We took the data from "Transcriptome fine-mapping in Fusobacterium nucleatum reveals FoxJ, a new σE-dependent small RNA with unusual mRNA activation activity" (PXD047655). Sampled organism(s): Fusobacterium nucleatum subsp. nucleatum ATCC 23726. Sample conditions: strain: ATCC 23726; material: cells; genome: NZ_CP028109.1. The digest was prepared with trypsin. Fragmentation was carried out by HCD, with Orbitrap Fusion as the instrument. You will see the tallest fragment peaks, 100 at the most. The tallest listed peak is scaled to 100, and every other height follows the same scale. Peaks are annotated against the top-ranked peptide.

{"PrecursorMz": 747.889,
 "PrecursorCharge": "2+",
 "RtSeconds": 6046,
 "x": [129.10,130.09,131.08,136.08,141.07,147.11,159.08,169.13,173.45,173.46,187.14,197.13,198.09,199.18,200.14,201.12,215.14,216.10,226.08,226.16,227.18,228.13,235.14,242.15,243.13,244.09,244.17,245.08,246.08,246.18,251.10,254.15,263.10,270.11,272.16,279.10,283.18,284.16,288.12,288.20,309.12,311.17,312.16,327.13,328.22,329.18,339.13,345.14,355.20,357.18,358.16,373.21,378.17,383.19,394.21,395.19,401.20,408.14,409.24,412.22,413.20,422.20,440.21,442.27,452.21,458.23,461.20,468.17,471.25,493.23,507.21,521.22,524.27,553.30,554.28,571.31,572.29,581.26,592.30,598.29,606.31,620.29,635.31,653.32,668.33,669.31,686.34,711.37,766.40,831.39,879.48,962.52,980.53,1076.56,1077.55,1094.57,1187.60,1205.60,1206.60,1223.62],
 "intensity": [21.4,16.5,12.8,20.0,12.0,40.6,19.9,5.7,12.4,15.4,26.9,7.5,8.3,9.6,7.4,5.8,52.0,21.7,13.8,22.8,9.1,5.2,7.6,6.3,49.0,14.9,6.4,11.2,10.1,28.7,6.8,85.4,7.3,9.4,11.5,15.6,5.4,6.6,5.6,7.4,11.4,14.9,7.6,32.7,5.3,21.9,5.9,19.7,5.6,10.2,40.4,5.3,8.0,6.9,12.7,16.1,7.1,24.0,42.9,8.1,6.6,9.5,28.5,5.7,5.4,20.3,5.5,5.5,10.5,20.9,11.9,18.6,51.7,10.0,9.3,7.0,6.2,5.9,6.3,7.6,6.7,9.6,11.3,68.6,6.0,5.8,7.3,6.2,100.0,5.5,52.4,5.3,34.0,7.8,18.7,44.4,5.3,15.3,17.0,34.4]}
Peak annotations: {"y1": 147.11, "y2": 246.18, "y3": 409.24, "y4": 524.27, "y5": 653.32, "y6": 766.40, "y7": 879.48, "y8": 980.53, "y9": 1094.57, "y10": 1223.62, "b2": 159.08, "b3": 272.16, "b4": 401.20, "y1-H2O": 129.10, "y1-NH3": 130.09, "y5-H2O": 635.31, "y8-H2O": 962.52, "y9-H2O": 1076.56, "y9-NH3": 1077.55, "y10-H2O": 1205.60, "y10-NH3": 1206.60, "b2-H2O": 141.07, "b3-H2O": 254.15, "b4-H2O": 383.19, "b6-H2O": 598.29, "b7-H2O": 711.37, "a2": 131.08, "a3": 244.17, "a4": 373.21, "int. TI-CO": 187.14, "int. TI-H2O": 197.13, "int. NT-H2O": 198.09, "int. II-CO": 199.18, "int. TI": 215.14, "int. NT": 216.10, "int. EN-H2O": 226.08, "int. II": 227.18, "int. IE": 243.13, "int. EN": 244.09, "int. ED": 245.08, "int. DY-CO": 251.10, "int. DY": 279.10, "int. NTI-H2O": 311.17, "int. ENT-H2O": 327.13, "int. TII": 328.22, "int. NTI": 329.18, "int. ENT": 345.14, "int. IEN": 357.18, "int. IED": 358.16, "int. DYV": 378.17, "int. EDY": 408.14, "int. NTII": 442.27, "int. TIEN": 458.23, "int. IIED": 471.25, "int. EDYV": 507.21, "int. IEDY": 521.22, "imm(Y)": 136.08}
Best hit: GTIENTIIEDYVK
Conf.: secure
Modified residues: none
Chemical formula: C66H107N15O24
Calculated monoisotopic mass: 1493.7613 Da
Explained intensity: 77%
Bond coverage: 11 of 12
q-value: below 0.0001
From protein: Putative UDP-3-O-[3-hydroxymyristoyl] glucosamine N-acyltransferase (lpxD2, D5RFG9)
Organism: Fusobacterium nucleatum
Observed mass: 1493.763 Da
Residues whose order the peaks leave open: G1-T2